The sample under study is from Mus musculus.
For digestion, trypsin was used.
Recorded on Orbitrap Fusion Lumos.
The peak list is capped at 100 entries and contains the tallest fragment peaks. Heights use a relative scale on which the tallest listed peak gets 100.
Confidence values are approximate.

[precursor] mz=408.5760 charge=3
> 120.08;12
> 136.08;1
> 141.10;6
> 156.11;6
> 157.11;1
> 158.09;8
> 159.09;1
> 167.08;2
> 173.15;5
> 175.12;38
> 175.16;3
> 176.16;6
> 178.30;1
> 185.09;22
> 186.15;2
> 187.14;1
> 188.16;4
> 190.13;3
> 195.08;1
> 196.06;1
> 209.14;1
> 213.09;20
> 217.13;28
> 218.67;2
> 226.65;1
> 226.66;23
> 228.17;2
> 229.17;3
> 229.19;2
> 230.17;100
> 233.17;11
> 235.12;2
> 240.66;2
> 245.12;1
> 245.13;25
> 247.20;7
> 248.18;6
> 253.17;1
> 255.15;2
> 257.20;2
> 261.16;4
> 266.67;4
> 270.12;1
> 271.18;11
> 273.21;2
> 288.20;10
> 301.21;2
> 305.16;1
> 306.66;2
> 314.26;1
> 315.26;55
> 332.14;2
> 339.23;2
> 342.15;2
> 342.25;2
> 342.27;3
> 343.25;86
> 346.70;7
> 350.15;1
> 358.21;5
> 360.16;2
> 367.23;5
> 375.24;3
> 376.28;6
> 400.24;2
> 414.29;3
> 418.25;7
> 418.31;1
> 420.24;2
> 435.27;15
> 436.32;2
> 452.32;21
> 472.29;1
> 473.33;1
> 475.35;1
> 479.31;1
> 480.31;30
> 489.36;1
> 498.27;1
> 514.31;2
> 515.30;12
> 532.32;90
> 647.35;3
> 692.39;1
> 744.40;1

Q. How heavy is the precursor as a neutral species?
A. The m/z less the proton mass (1.00728), all multiplied by 3, is 1222.706 Da.

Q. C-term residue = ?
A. R = arginine.

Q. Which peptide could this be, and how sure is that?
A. [TMT6plex]-LHPDPFLR [99%]

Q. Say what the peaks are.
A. 175.12 y(1) +R, 288.20 y(2) +L, 435.27 y(3) +F, 532.32 y(4) +P, 266.67 y(4)^2+, 647.35 y(5) +D, 744.40 y(6) +P, 343.25 b(1) +[TMT6plex]-L, 480.31 b(2) +H, 240.66 b(2)^2+, 692.39 b(4) +PD, 346.70 b(4)^2+, 157.11 y(1)-H2O, 158.09 y(1)-NH3, 271.18 y(2)-NH3, 418.25 y(3)-NH3, 514.31 y(4)-H2O, 515.30 y(4)-NH3, 315.26 a(1), 452.32 a(2), 185.09 internal-PD-CO, 213.09 internal-PD, 217.13 internal-PF-CO, 233.17 internal-FL-CO, 235.12 internal-HP, 245.13 internal-PF, 261.16 internal-FL, 350.15 internal-HPD, 358.21 internal-PFL, 360.16 internal-DPF, 120.08 imm. F, 230.17 intact tag

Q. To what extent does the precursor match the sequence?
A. Calculated m/z 408.5748 implies an error of +3.0 ppm.

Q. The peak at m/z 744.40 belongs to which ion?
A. m/z 744.40 is assigned as y(6), that is, the last 6 residues (PDPFLR), charge 1+.

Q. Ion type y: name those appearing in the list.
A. y1, y2, y3, y4, y5 and y6.